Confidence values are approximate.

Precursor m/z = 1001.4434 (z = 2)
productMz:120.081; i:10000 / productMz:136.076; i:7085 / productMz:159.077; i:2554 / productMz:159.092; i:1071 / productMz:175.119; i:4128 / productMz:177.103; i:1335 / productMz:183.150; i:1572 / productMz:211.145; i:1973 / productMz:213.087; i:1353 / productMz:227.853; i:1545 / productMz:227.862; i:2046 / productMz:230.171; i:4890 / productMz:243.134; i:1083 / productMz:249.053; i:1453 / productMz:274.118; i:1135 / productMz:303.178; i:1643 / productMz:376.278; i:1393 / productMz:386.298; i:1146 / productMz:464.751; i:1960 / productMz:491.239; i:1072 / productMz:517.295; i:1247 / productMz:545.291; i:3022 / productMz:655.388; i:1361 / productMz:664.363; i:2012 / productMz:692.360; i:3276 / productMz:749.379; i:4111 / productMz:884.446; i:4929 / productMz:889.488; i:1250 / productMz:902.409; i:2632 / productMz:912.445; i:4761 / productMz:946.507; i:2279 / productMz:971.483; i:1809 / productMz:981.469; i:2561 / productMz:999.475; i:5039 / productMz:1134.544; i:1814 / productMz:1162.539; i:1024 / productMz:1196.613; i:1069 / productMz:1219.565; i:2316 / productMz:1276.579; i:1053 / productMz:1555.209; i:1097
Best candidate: [+229.1629]-GGGGSFGYSYGGGSGGGFSAS (probable, 90%)
Formula: C84[13C]4H121N22[15N]O31 | Species: Homo sapiens | Specificity: one end was not made by the enzyme | Order not shown by the fragments: G1-S5, G13-S21
Matched peaks: b5 (545.291), b6 (692.360), b7 (749.379), b8 (912.445), b9 (999.475), b10 (1162.539), b11 (1219.565), b12 (1276.579), y2-18 (159.077), b9-18 (981.469), a5 (517.295), a6 (664.363), a8 (884.446), a9 (971.483), a10 (1134.544), F immonium (120.081), Y immonium (136.076), whole tag (230.171)

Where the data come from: Species of origin: Drosophila melanogaster. The peptides result from digestion with trypsin. The spectra were recorded with HCD fragmentation.